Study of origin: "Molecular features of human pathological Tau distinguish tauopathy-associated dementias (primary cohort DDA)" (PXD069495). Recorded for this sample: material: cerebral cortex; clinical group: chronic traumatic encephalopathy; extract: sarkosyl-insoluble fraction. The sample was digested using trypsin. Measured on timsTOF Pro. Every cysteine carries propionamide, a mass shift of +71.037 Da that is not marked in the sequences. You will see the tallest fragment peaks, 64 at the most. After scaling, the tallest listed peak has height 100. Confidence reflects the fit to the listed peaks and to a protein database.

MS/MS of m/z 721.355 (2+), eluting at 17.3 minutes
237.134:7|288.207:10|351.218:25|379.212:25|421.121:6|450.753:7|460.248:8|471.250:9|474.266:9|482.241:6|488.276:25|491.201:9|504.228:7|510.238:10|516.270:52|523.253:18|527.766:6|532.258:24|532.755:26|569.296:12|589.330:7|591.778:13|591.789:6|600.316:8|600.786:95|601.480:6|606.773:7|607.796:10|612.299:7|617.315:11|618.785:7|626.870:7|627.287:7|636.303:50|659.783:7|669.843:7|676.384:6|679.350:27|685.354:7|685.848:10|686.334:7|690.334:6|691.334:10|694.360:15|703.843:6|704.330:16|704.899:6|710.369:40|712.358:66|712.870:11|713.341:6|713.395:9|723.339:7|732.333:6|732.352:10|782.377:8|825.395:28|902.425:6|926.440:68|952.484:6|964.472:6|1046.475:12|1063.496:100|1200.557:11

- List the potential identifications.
  AVAHHTDCTFIR (99%)

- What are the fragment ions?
  288.207 y2 | 710.369 y5 | 825.395 y6 | 926.440 y7 | 1063.496 y8 | 532.258 y8^2 | 1200.557 y9 | 600.786 y9^2 | 636.303 y10^2 | 685.848 y11^2 | 379.212 b4 | 516.270 b5 | 617.315 b6 | 732.333 b7 | 504.228 b9^2 | 1046.475 y8-17 | 523.253 y8-18^2 | 591.778 y9-18^2 | 627.287 y10-18^2 | 351.218 a4 | 488.276 a5 | 712.358 parent-18^2 | 491.201 int(HHTD) | 532.755 y8^2+i

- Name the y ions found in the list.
  y2, y5, y6, y7, y8, y9, y10 and y11.

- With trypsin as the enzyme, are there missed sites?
  There are none.

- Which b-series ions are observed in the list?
  b4, b5, b6, b7 and b9.